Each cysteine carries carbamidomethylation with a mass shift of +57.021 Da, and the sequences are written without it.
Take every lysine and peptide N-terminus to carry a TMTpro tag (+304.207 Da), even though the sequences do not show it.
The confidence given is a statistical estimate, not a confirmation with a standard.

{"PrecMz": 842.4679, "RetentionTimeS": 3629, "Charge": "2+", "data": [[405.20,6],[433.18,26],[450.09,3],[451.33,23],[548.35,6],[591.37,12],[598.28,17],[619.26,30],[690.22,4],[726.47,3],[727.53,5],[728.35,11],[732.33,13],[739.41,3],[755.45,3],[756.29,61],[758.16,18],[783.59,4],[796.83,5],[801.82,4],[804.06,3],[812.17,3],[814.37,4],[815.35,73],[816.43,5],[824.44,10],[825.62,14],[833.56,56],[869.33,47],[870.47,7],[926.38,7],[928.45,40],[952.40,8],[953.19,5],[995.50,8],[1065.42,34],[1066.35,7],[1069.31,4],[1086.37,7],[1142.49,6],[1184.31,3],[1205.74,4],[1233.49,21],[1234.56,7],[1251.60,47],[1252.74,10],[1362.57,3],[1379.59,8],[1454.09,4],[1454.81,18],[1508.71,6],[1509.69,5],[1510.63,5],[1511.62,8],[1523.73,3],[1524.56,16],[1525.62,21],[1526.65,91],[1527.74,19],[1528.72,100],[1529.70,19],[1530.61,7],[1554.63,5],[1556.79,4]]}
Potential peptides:
- QWHLGCFK	0.99
PTMs: only the fixed ones
Error: +0.0 ppm
Share of listed intensity explained: 55%
Backbone bonds with an ion: 7 of 7
Source protein: Actin-binding LIM protein 1 (ABLIM1, O14639)
Location: 245-252
Taxon: Homo sapiens
Fragment assignments: y1 = 451.33, y2 = 598.28, y3 = 758.16, y4 = 815.35, y5 = 928.45, y6 = 1065.42, y7 = 1251.60, b1 = 433.18, b2 = 619.26, b3 = 756.29, b4 = 869.33, b5 = 926.38, b6 = 1086.37, b7 = 1233.49, b3-NH3 = 739.41, a1 = 405.20, a2 = 591.37, a3 = 728.35, precursor-H2O^2 = 833.56, y4 M+1 = 816.43, b4 M+1 = 870.47, y6 M+1 = 1066.35, y7 M+1 = 1252.74

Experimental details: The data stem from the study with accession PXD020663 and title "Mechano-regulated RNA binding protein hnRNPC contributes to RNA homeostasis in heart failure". Material from Homo sapiens was analysed. FASP tryptic digestion, TMTpro 16-plex or TMT 10-plex labelling, basic reversed-phase prefractionation into 10 concatenated fractions, nanoLC on C18 Orbitrap Fusion Lumos, data-dependent SPS-MS3 reporter quantitation. Peptides were generated by digestion with trypsin. How were the spectra acquired? On Orbitrap Fusion Lumos, using CID. Expect fragment mass errors of up to 0.5 m/z.